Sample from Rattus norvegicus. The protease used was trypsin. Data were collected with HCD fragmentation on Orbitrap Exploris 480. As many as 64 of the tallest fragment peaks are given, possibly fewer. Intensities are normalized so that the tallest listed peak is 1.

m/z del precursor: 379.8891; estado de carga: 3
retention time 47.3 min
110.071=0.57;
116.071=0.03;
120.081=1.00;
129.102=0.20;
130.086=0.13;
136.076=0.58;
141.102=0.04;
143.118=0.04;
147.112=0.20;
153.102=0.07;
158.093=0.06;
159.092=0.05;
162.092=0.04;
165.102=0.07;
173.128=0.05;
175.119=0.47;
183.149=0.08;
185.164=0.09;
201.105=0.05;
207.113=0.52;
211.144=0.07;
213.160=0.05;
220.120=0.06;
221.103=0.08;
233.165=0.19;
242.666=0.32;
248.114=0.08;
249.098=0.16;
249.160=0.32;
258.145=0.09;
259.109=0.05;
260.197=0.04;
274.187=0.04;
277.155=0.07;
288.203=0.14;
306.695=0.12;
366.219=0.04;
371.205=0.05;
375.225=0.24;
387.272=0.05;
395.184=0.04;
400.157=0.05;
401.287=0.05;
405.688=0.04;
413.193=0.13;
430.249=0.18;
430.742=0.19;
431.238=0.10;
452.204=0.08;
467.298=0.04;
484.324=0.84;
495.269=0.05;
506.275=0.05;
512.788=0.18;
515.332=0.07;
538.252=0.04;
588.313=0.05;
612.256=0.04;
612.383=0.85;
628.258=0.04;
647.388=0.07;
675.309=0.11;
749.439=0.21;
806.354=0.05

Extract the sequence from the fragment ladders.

The precursor at m/z 379.8891, charge 3+, has a neutral mass of 1136.645 Da.

y series, reading in from the C-terminus, initial value water plus a proton (19.018):
y1 175.119: +156.101 = R
y2 288.203: +113.084 = L/I
y3 401.287: +113.084 = L/I
y4 515.332: +114.045 = N
y5 612.383: +97.051 = P
y6 749.439: +137.056 = H
From the final y ion to the full peptide (MH+): 388.21 = an open gap

The steps fix {388.21}HPNLLR, where a mass stands for residues that they leave open. L stands for leucine or isoleucine, which have the same mass.

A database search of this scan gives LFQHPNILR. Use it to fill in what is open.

The gap of 388.21 is LFQ, calculated 388.211.
Whole peptide: calculated 1136.645 Da, measured 1136.645.

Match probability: 99%
What each peak is: 120.081: immonium F, 612.383: y5, 110.071: immonium H, 175.119: y1, 375.225: y6^2, 749.439: y6, 430.742: y7-NH3^2, 233.165: a2, 512.788: y8^2, 288.203: y2, 413.193: internal-FQH, 306.695: y5^2, 515.332: y4, 158.093: y1-NH3, 401.287: y3, 371.205: b3-H2O